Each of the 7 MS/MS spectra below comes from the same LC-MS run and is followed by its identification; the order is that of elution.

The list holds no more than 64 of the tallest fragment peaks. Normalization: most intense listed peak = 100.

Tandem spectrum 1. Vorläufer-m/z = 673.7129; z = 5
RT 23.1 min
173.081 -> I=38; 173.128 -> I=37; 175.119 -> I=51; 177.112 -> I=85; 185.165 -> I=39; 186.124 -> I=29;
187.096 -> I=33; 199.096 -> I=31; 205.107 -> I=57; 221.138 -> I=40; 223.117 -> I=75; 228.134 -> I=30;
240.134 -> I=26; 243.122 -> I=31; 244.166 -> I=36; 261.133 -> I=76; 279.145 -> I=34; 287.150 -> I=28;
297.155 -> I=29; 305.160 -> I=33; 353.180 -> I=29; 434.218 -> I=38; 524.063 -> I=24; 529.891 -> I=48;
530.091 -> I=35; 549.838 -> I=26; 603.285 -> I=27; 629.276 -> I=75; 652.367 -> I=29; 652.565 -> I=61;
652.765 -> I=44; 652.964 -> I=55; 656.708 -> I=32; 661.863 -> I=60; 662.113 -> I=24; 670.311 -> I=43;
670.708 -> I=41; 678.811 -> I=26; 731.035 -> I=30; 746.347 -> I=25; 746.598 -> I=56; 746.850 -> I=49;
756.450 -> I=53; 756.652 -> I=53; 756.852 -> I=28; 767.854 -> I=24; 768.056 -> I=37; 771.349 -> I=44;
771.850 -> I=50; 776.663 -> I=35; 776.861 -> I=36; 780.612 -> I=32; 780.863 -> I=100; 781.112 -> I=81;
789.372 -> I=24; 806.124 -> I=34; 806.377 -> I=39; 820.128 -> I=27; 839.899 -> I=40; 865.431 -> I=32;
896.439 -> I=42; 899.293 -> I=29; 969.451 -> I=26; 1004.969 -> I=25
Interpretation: SGTHNMYREYRDLTVGGAVTQC(cam)YRDMGAR
Estimated confidence: 0.90
Error: -0.4 ppm
Bond coverage: 7 of 28
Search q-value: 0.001
Taxon: Drosophila melanogaster
Fragment ions: 175.119 y1; 353.180 y6^2; 434.218 y4; 629.276 y10^2; 670.311 b18^3; 678.811 y11^2; 771.349 y14^2; 771.850 y14^2+i; 969.451 b17^2; 1004.969 b18^2

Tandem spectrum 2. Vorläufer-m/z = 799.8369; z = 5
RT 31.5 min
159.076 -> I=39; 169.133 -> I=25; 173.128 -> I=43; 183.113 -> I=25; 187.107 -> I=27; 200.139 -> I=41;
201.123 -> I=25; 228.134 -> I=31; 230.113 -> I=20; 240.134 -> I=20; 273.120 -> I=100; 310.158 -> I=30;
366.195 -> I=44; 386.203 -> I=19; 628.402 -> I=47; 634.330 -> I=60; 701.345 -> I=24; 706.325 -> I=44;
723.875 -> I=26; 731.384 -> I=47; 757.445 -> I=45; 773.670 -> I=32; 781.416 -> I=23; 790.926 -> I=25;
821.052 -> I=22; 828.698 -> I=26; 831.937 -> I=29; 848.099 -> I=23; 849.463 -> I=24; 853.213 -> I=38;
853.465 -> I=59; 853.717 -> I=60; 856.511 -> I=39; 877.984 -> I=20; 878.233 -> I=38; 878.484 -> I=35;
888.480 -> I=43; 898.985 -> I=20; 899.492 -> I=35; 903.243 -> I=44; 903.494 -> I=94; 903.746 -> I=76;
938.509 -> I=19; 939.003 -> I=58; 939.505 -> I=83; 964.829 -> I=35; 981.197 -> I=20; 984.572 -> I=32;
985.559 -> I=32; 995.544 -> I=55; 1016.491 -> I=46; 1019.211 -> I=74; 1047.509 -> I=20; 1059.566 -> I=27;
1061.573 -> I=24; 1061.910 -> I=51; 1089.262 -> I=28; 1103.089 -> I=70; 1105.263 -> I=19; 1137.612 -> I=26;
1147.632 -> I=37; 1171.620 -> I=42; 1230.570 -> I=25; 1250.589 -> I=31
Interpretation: TGNLTVVQKNGATKAAVHSQLTLLIRGQYSNPPAYGAR
Estimated confidence: 0.90
Error: -0.5 ppm
Bond coverage: 13 of 37
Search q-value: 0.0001
Taxon: Drosophila melanogaster
Fragment ions: 159.076 b2; 230.113 internal GAT; 273.120 b3; 366.195 y7^2; 386.203 b4; 634.330 y6; 731.384 y7; 781.416 y21^3; 831.937 y15^2; 888.480 y16^2; 939.003 y17^2; 939.505 b19^2; 995.544 y18^2; 1059.566 y19^2; 1061.573 y30^3; 1061.910 y30^3+i; 1103.089 y20^2; 1171.620 y21^2

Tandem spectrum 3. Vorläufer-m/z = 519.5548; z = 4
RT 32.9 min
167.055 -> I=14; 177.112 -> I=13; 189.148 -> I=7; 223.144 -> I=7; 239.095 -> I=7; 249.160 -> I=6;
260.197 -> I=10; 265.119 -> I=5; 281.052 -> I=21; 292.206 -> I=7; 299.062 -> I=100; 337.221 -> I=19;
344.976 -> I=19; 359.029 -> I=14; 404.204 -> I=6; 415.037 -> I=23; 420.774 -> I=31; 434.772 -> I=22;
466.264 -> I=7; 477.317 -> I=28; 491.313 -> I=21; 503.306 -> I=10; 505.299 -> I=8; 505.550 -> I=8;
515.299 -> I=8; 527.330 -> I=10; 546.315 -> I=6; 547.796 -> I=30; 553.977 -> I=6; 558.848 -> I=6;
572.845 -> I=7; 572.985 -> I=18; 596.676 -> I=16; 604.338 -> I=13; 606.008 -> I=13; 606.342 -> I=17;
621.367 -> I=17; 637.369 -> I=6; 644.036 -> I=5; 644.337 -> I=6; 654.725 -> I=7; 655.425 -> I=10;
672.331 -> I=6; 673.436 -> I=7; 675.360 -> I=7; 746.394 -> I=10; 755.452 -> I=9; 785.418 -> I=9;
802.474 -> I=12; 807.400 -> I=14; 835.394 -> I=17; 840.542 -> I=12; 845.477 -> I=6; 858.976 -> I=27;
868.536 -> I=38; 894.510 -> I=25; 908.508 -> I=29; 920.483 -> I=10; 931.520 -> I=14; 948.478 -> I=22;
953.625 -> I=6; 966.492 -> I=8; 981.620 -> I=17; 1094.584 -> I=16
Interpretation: GGVKRISGLIYEETRGVLK
Estimated confidence: 0.99
Error: +0.1 ppm
Bond coverage: 11 of 18
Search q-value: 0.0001
Taxon: Drosophila melanogaster
Fragment ions: 260.197 y2; 337.221 y6^2; 434.772 b9^2; 466.264 y8^2; 491.313 b10^2; 505.299 y18^4; 505.550 y18^4+i; 515.299 precursor-NH3^4; 547.796 y9^2; 553.977 b15^3; 572.845 b11^2; 572.985 b16^3; 604.338 y10^2; 606.008 b17^3; 606.342 b17^3+i; 621.367 y16^3; 637.369 b12^2; 655.425 y6-H2O; 673.436 y6; 755.452 b8; 802.474 y7; 840.542 a9; 858.976 b16^2; 868.536 b9; 908.508 b17^2; 931.520 y8; 953.625 a10; 981.620 b10; 1094.584 y9

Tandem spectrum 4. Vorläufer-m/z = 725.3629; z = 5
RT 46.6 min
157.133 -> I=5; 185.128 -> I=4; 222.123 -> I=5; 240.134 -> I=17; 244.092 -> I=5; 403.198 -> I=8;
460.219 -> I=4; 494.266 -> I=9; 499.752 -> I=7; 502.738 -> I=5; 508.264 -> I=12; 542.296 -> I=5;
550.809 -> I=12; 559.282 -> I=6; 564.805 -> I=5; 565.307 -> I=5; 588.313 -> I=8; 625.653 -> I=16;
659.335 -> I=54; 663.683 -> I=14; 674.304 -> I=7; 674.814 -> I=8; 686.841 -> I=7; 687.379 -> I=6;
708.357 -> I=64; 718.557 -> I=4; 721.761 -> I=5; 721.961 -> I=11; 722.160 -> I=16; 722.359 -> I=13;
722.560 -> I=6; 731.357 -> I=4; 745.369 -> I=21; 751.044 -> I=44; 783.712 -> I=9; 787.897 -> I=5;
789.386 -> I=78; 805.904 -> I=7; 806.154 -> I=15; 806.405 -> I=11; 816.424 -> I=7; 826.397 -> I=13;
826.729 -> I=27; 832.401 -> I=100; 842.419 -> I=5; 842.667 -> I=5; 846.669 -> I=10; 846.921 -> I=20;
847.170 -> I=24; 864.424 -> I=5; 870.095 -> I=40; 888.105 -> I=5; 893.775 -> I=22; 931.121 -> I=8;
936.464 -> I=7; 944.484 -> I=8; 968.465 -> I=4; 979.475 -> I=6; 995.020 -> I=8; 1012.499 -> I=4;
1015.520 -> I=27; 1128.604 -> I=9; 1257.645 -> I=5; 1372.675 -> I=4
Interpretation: (pyro)-QKYGKVEQALEDQFTSGRILAC(cam)ISSRPGQC(cam)GR
Estimated confidence: 0.99
Error: +0.0 ppm
Bond coverage: 20 of 31
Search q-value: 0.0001
Taxon: Drosophila melanogaster
Fragment ions: 157.133 internal AL-CO; 185.128 internal AL; 222.123 b2-H2O; 240.134 b2; 244.092 internal DQ; 403.198 b3; 460.219 b4; 499.752 b9-NH3^2; 502.738 y9^2; 508.264 b9^2; 559.282 y10^2; 564.805 b10^2; 565.307 b10^2+i; 588.313 b5; 625.653 y17^3; 659.335 y18^3; 674.304 y6; 674.814 y12^2; 686.841 b12^2; 687.379 b6; 708.357 y19^3; 721.761 precursor-H2O^5; 721.961 precursor-NH3^5; 722.160 precursor-NH3^5+i; 722.359 precursor-NH3^5+2i; 722.560 precursor-NH3^5+3i; 731.357 y13^2; 751.044 y20^3; 787.897 y14^2; 789.386 y21^3; 816.424 b7; 832.401 y22^3; 870.095 y23^3; 893.775 y24^3; 936.464 y25^3; 944.484 b8; 979.475 y26^3; 1012.499 y27^3; 1015.520 b9; 1128.604 b10; 1257.645 b11; 1372.675 b12

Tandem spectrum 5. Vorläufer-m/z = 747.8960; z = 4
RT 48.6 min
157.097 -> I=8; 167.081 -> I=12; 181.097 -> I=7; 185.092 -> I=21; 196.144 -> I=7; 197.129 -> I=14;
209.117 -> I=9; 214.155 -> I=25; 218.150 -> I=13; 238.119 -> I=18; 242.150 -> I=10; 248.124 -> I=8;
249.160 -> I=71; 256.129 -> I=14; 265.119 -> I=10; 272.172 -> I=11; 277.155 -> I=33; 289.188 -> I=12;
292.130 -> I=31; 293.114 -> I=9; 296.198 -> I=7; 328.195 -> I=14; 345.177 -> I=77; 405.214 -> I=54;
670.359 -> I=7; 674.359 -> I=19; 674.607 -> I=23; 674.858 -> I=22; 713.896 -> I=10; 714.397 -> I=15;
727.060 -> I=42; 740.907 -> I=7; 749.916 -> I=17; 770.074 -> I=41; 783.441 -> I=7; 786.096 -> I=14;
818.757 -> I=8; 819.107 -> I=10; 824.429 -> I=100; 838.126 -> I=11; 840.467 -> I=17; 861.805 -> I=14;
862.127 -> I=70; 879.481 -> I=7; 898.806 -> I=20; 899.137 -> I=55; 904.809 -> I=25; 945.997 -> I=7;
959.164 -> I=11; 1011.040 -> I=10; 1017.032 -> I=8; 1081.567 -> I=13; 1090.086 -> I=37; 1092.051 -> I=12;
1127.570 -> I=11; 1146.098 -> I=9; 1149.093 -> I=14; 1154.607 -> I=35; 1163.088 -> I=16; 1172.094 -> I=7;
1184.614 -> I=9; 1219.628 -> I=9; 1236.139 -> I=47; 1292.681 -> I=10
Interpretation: IYQIYEGTSQIQRLIISRNMYEAAK
Estimated confidence: 0.90
Error: +0.3 ppm
Bond coverage: 8 of 24
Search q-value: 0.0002
Taxon: Drosophila melanogaster
Fragment ions: 214.155 internal QI-CO; 218.150 y2; 242.150 internal QI; 249.160 a2; 265.119 internal YE-CO; 277.155 b2; 289.188 y3; 292.130 internal YQ; 293.114 internal YE; 405.214 b3; 727.060 y19^3; 770.074 y20^3; 824.429 y21^3; 862.127 y22^3; 904.809 y23^3; 959.164 y24^3; 1081.567 y19-NH3^2; 1090.086 y19^2; 1146.098 y20-NH3^2; 1154.607 y20^2; 1236.139 y21^2; 1292.681 y22^2

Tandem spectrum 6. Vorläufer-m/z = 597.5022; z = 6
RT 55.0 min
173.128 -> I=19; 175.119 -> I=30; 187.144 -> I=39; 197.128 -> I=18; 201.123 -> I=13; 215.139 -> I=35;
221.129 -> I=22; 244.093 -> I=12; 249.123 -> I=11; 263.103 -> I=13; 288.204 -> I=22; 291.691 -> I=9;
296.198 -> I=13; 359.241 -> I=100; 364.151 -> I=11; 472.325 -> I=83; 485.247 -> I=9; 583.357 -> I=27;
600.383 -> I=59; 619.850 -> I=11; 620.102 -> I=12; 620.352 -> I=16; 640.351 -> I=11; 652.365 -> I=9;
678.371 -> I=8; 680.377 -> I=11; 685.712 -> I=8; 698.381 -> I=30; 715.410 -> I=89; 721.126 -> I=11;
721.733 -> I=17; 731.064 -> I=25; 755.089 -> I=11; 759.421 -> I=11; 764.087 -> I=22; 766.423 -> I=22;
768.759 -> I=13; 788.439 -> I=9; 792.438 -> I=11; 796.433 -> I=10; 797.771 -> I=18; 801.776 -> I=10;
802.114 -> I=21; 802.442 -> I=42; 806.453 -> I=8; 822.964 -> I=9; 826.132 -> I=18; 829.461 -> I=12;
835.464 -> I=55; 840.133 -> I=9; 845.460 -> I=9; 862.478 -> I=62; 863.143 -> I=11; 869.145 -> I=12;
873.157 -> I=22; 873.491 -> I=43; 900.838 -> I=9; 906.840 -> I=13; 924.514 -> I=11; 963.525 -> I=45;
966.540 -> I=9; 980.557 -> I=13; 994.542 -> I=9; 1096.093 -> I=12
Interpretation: LTVC(cam)ALHVTQTARERILKAGGEVLTFDQLALR
Estimated confidence: 0.90
Error: -0.7 ppm
Bond coverage: 12 of 31
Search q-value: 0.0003
Taxon: Drosophila melanogaster
Fragment ions: 173.128 internal TV-CO; 175.119 y1; 187.144 a2; 197.128 b2-H2O; 201.123 internal TV; 215.139 b2; 221.129 internal TF-CO; 244.093 internal DQ; 249.123 internal TF; 263.103 internal FD; 288.204 y2; 296.198 b3-H2O; 359.241 y3; 364.151 internal TFD; 472.325 y4; 583.357 y5-NH3; 600.383 y5; 640.351 b6-H2O; 698.381 y6-NH3; 715.410 y6; 759.421 b21^3; 802.442 b22^3; 835.464 b23^3; 862.478 y7; 873.157 b24^3; 873.491 b24^3+i; 906.840 b25^3; 963.525 y8

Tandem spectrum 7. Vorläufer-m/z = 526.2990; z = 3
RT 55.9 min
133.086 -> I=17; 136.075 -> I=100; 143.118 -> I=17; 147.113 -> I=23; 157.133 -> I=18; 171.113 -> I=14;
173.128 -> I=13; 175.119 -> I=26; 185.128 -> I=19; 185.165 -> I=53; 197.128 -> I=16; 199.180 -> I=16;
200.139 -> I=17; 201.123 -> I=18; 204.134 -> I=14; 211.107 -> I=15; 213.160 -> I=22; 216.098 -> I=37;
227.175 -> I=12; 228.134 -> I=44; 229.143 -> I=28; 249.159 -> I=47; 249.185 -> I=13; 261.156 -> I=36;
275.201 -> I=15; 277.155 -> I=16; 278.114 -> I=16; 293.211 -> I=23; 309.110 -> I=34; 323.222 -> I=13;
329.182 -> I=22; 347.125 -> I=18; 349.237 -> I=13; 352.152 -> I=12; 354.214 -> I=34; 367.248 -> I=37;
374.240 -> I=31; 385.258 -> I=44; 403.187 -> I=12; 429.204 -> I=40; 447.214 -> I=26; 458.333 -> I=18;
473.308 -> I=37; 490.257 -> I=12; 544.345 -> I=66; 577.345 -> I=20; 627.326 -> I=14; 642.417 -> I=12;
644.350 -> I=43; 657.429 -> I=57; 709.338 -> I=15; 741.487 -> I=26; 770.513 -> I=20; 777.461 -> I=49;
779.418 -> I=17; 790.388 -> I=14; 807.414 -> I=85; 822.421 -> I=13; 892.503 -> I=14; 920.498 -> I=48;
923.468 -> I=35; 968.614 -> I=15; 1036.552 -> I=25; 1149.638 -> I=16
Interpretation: IVSQLLTLMDGMKK
Estimated confidence: 0.90
Error: +1.5 ppm
Bond coverage: 7 of 13
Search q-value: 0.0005
Fragment ions: 147.113 y1; 185.165 a2; 213.160 b2; 709.338 y6; 822.421 y7; 923.468 y8; 1036.552 y9; 1149.638 y10

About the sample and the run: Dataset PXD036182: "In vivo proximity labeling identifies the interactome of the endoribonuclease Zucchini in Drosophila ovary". This sample is of Drosophila melanogaster origin. Experimental condition: material: ovary; genotype: transgenic Zucchini-TurboID; treatment: bait: Zucchini-TurboID; extract: streptavidin-enriched biotinylated peptides. Proteolytic enzyme: trypsin. Spectra from Orbitrap Eclipse, fragmentation method HCD.